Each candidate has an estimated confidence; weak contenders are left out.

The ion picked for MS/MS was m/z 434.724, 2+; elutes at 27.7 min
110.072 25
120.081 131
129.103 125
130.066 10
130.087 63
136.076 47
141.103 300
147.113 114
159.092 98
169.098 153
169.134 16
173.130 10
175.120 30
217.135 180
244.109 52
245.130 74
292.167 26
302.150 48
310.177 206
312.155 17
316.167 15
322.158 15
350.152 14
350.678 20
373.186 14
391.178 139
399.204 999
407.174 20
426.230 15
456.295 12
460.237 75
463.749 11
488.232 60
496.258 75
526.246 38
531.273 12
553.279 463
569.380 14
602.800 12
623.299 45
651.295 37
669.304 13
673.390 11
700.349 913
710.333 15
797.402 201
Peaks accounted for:
y1: 147.113
y2: 310.177
y3: 496.258
y4: 553.279
y5: 700.349
y5^2: 350.678
y6: 797.402
y6^2: 399.204
b2: 169.098
b3: 316.167
b4: 373.186
y1-H2O: 129.103
y1-NH3: 130.087
y2-H2O: 292.167
a2: 141.103
internal PF-CO: 217.135
internal GW: 244.109
internal PF: 245.130
internal PFG: 302.150
internal WY-CO: 322.158
internal WY: 350.152
internal FGW: 391.178
internal GWY: 407.174
internal PFGW: 488.232
internal PFGWY: 651.295
immonium F: 120.081
immonium Y: 136.076
immonium W: 159.092
Sequences that fit:
  APFGWYK (99%)
Modifications: none | Chemical formula: C45H57N9O9 | Cleavages seen: 6 of 6 | Source protein: Threonine--tRNA ligase (thrS, Q6M057) | Location: 111-117 | Organism: Methanococcus maripaludis | Measured neutral mass: 867.433 Da | Residues whose order the peaks leave open: none

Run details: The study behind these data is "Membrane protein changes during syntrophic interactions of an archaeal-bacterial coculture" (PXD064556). Organisms in this study: Nitratidesulfovibrio vulgaris str. Hildenborough and Methanococcus maripaludis S2. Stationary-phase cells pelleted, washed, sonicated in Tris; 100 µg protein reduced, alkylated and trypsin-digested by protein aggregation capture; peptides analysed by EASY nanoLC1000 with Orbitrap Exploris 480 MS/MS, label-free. Sample conditions: material: whole cells; medium: CCMA medium, anaerobic, 37 °C; time: stationary phase. Protein cleavage by trypsin. Instrument = Orbitrap Exploris 480; fragmentation = HCD.